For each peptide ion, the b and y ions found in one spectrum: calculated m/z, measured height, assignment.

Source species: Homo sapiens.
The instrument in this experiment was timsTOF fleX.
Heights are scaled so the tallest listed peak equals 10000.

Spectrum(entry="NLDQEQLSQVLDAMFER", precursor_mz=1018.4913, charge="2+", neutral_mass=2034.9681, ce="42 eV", mass=[600.262,768.334,841.405,881.419,928.437,980.487,1056.496,1108.546,1155.564,1195.578], abundance=[7529,4719,3035,10000,3484,9438,6743,4270,2585,4719], assignment=["b5","y6","b7","y7","b8","y8","b9","y9","b10","y10"])

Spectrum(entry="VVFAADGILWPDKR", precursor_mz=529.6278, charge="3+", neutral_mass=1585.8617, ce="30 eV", mass=[814.457,927.541,984.562,1099.589,1170.627], abundance=[1444,5557,10000,1111,3223], assignment=["y6","y7","y8","y9","y10"])

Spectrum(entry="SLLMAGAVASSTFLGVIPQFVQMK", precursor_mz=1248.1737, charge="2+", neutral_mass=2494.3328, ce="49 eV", mass=[814.449,877.460,901.481,990.544,1089.613,1146.634], abundance=[5498,7334,8999,7666,10000,6831], assignment=["b9","y7","b10","y8","y9","y10"])

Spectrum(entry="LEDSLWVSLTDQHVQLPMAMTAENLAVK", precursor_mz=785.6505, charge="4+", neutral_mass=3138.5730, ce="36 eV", mass=[524.279,744.356,762.870,843.425,845.473,876.434,930.457,932.976,976.513,981.502,1047.022,1047.550,1049.027,1082.541,1105.569,1144.589,1149.085], abundance=[982,5625,893,2411,3125,10000,2233,4731,3394,3303,2769,5981,4285,1964,5806,1161,6069], assignment=["y10^2","b6","b13^2","b7","y8","b15^2","b8","b16^2","y9","b17^2","b18^2","y10","y19^2","b19^2","y20^2","b10","y21^2"])

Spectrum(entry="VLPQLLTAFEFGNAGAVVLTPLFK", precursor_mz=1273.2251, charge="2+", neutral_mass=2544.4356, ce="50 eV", mass=[817.518,983.592,1044.645,1112.635,1115.682], abundance=[10000,5654,6304,5000,7827], assignment=["y7","b9","y10","b10","y11"])

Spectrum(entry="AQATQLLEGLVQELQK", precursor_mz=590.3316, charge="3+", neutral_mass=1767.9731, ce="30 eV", mass=[726.414,912.479,914.531,1025.563,1043.573,1124.631,1156.657], abundance=[1985,2133,2646,3677,10000,2133,1912], assignment=["b7","b9","y8","b10","y9","b11","y10"])

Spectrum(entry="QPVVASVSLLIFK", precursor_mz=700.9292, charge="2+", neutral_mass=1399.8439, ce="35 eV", mass=[819.534,906.566,977.603,1076.671,1175.740], abundance=[7905,2559,10000,8140,5117], assignment=["y7","y8","y9","y10","y11"])

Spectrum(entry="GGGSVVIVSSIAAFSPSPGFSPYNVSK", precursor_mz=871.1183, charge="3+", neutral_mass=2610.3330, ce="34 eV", mass=[640.320,757.370,828.407,941.473,956.541,971.981,1021.515,1027.578,1095.547,1098.615], abundance=[6099,5122,4878,5977,1219,3049,6099,5000,4023,10000], assignment=["y12^2","y14^2","y16^2","y8","b11","y19^2","y20^2","b12","y10","b13"])

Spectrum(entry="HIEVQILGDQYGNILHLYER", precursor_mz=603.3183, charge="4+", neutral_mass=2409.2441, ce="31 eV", mass=[734.365,830.452,833.488,845.931,902.473,943.536,1057.579,1114.600], abundance=[3857,9570,8428,7715,7856,5859,10000,1428], assignment=["b13^2","y6","b7","y14^2","y15^2","y7","y8","y9"])

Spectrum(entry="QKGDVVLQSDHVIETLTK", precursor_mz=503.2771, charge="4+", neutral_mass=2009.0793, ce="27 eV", mass=[741.912,803.487,940.546,941.518,1055.573], abundance=[1428,7285,6572,10000,3572], assignment=["y13^2","y7","y8","y17^2","y9"])

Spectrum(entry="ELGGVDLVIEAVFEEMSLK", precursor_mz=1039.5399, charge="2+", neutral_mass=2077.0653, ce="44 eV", mass=[883.423,982.491,1025.551,1053.529,1096.589,1182.571], abundance=[2500,5684,2727,6362,5684,10000], assignment=["y7","y8","b10","y9","b11","y10"])

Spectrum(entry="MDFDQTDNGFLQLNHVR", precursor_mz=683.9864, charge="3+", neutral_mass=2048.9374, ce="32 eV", mass=[902.442,959.956,1024.368,1026.584], abundance=[10000,2233,4370,5146], assignment=["y15^2","y16^2","b9","y8"])